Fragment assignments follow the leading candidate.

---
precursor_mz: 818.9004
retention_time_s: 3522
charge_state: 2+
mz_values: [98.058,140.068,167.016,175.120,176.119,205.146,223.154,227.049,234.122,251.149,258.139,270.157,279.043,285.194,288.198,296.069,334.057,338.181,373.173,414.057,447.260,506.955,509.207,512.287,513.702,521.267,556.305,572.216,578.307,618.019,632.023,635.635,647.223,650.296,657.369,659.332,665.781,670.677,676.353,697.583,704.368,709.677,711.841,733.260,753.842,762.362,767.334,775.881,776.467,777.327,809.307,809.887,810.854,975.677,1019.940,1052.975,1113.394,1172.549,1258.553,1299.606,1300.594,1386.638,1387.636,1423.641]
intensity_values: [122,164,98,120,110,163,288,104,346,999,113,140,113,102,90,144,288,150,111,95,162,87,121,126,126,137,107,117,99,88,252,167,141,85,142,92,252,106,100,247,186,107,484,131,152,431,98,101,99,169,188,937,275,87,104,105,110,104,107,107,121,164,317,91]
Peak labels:
251.149  b2
809.887  p-H2O²⁺
223.154  a2
1386.638  y10
753.842  y11-NH3²⁺
338.181  b3
175.120  y1
1299.606  y9
Rank 1: IHSQYEYQNWLR [very likely, 90%]
Modified residues: none
Explained intensity: 26%
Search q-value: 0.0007
Precursor neutral mass: 1635.786 Da
Order taken from the database: I1-H2, Q4-L11

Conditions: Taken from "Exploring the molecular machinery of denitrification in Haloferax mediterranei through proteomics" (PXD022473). Species sampled: Haloferax mediterranei ATCC 33500. Sample conditions: strain: R-4 (ATCC 33500); material: membrane fraction (detergent micelles); genotype: wild type; treatment: anaerobic with 50 mM nitrate (denitrifying); time: 6 days anaerobic incubation; medium: 20% salt water with 0.5% yeast extract; extract: Triton X-100 solubilised membrane proteins; method: reversed-phase peptide LC, positive ESI QTOF, Auto MS/MS. Proteins were subjected to digestion with trypsin. The fragmentation method was CID.